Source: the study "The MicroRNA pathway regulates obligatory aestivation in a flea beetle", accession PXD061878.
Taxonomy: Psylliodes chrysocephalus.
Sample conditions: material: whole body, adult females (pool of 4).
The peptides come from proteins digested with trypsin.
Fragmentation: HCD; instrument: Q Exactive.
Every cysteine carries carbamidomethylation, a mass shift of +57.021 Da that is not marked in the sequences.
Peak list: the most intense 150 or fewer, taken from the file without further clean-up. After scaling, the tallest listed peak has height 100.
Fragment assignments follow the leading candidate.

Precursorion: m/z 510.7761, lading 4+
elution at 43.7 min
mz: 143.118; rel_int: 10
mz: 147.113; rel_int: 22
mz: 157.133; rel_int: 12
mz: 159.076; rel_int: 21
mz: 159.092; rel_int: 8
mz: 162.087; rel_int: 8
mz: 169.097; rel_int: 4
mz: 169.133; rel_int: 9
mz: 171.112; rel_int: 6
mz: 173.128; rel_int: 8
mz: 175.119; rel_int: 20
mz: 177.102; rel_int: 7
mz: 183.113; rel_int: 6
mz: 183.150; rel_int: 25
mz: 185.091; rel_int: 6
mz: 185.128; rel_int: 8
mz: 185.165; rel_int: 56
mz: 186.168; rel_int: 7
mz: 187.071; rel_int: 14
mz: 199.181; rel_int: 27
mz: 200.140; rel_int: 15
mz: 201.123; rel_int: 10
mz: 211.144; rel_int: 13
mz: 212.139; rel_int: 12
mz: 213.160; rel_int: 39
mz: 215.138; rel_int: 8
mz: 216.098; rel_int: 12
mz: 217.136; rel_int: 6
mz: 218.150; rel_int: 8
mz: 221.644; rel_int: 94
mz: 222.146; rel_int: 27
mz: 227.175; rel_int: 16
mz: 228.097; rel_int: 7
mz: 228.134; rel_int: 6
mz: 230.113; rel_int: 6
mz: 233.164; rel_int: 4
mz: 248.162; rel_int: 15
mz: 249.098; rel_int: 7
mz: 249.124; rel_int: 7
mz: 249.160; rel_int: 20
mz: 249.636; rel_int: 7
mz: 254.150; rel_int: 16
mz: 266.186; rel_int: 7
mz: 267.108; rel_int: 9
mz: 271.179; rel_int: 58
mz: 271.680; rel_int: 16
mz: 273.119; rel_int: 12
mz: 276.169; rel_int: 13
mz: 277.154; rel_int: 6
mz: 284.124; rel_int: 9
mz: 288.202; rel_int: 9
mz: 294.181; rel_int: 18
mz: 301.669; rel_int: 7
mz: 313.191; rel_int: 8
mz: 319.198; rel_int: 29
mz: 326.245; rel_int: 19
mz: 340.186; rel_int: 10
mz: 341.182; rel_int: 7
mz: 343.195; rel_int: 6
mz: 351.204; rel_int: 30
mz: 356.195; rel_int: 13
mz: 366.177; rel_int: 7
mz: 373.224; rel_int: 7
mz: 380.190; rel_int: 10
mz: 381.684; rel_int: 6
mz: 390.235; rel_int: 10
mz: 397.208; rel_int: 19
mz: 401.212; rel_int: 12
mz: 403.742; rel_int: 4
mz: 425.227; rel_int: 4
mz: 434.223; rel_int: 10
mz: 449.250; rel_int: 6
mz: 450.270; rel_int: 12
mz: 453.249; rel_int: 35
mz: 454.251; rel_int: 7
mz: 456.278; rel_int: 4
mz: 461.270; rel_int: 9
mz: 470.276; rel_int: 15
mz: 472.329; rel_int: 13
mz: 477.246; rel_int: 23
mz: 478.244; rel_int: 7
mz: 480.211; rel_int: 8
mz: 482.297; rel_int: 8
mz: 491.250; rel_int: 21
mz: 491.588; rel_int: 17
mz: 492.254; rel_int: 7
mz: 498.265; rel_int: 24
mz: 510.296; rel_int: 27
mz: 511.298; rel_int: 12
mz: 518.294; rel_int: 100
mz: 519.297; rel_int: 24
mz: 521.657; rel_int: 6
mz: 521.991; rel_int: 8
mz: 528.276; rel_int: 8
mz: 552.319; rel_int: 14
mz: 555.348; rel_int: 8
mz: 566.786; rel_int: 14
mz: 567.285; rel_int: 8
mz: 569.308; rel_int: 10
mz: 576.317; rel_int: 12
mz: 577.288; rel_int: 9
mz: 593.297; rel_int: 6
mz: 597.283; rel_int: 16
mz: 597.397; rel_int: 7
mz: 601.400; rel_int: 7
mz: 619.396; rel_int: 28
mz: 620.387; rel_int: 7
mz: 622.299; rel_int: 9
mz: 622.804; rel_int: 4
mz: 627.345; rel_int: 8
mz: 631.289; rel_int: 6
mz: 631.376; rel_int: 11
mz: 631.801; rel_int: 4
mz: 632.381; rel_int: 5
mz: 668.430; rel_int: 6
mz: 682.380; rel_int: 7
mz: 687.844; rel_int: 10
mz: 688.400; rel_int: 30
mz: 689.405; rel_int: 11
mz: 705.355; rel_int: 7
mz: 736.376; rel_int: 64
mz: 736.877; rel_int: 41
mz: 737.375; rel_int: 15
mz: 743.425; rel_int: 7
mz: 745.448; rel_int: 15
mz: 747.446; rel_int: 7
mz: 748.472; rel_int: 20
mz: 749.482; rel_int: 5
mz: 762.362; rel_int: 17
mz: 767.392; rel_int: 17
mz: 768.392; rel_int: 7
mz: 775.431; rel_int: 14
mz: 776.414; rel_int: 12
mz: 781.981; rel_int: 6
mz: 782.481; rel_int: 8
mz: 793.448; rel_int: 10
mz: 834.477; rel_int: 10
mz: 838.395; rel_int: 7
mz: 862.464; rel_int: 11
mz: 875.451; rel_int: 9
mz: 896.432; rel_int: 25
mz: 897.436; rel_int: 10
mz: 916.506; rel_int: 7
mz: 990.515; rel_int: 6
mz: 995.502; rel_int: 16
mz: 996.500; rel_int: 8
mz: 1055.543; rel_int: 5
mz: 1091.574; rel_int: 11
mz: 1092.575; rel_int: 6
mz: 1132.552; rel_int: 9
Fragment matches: y1 (147.11), y2 (248.16), y3 (319.20), y4 (434.22), y5 (597.28), y7 (767.39), y8 (896.43), y9 (995.50), y9++ (498.27), y10 (1132.55), y10++ (566.79), y12++ (687.84), y13++ (736.38), y13+++ (491.25), b2 (276.17), b3 (373.22), b4 (470.28), b11+++ (425.23), y11-H2O++ (622.30), b3-NH3 (356.20), b4-NH3 (453.25), b5-NH3 (552.32), PPV internal (294.18), PIE internal (340.19), EHV internal (366.18), IEH internal (380.19), PIEH internal (477.25), PIEHV internal (576.32), PIEHVE internal (705.36), b4-NH3 isotope (454.25), y13+++ isotope (491.59), y10++ isotope (567.29), y11-H2O++ isotope (622.80), y13++ isotope (736.88), y13++ 2nd isotope (737.38), y7 isotope (768.39), y8 isotope (897.44), y9 isotope (996.50)
Top candidate: FKPPVPIEHVEGIYDATK
Probability correct: 0.99
PTMs: none
Matched intensity: 29%
Bond coverage: 14 of 17
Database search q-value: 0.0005
Protein's organism: Psylliodes chrysocephalus
Neutral mass: 2039.075 Da
Residues the ladder does not order: F1-K2, I7-E8, G12-I13